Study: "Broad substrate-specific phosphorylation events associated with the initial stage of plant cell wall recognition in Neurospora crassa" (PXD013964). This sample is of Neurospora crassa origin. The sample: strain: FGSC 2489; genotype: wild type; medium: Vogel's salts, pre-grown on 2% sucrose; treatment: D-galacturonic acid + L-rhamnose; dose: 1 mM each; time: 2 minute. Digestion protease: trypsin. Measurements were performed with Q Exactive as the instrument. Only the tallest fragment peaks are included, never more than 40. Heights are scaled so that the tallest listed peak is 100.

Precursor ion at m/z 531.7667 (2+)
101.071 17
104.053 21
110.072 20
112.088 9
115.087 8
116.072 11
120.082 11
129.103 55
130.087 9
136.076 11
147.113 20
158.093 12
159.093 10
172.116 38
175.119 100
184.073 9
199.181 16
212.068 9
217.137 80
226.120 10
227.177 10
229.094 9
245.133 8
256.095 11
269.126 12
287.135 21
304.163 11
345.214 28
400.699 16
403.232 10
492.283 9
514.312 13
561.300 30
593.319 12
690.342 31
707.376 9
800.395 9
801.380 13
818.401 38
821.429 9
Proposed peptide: MIQEGTVER [0.99]
PTMs: none; Share of listed intensity explained: 54%; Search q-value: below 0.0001; Protein match: Exosome complex exonuclease RRP41 (NCU00812, Q7SEC2); Position in protein: 255-263; Neutral mass: 1061.519 Da; Stretches of unproven order: M1-I2, G5-T6
Annotated peaks: 175.119 [y1] | 304.163 [y2] | 403.232 [y3] | 561.300 [y5] | 690.342 [y6] | 818.401 [y7] | 245.133 [b2] | 158.093 [y1-NH3] | 287.135 [y2-NH3] | 800.395 [y7-H2O] | 801.380 [y7-NH3] | 400.699 [y7-H2O^2+] | 217.137 [a2] | 101.071 [imm(Q)] | 104.053 [imm(M)] | 112.088 [imm(R-NH3)]